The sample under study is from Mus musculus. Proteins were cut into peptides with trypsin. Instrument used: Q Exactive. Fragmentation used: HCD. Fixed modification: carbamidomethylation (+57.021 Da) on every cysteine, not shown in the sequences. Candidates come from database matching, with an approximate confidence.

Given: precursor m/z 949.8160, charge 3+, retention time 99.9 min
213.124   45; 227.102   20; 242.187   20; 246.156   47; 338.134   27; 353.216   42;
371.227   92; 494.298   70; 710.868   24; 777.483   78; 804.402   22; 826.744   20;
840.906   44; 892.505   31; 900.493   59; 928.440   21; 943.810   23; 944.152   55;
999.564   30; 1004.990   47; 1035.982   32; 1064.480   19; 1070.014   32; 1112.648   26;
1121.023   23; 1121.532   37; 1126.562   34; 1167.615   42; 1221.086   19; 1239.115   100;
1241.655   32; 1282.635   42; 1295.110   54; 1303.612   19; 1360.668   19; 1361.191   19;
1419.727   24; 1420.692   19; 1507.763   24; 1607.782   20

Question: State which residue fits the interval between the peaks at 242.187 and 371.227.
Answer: The interval measures 129.040 and matches glutamate (E), residue mass 129.043.

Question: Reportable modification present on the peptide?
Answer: Yes, as follows: deamidation on N20.

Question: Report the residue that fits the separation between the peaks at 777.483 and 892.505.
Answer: The difference is 115.022, which corresponds to asparagine (N) with deamidation, residue mass 115.027.

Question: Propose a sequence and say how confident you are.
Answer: KIEPELEGSSAVTSHDSSTN[+0.9840]GLISFIK - confident

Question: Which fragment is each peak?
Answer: {"227.102": "internal EP", "242.187": "b2", "353.216": "b3-H2O", "371.227": "b3", "494.298": "y4", "777.483": "y7", "804.402": "y15++", "840.906": "b16++", "892.505": "y8", "943.810": "precursor-H2O+++", "944.152": "precursor-NH3+++", "1004.990": "y20++", "1035.982": "b20++", "1064.480": "b21++", "1121.023": "b22++", "1121.532": "b22++ isotope", "1167.615": "y11", "1221.086": "b24++", "1239.115": "y24++", "1282.635": "y12", "1295.110": "y25-NH3++", "1303.612": "y25++", "1419.727": "y13", "1607.782": "y15"}

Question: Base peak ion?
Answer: Peak m/z 1239.115 -> y24++: the last 24 residues (PELEGSSAVTSHDSSTNGLISFIK), charge 2+.

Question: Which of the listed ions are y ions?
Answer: y4, y7, y8, y11, y12, y13, y15, y20, y24 and y25.

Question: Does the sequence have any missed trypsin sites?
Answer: missed=1; after K1.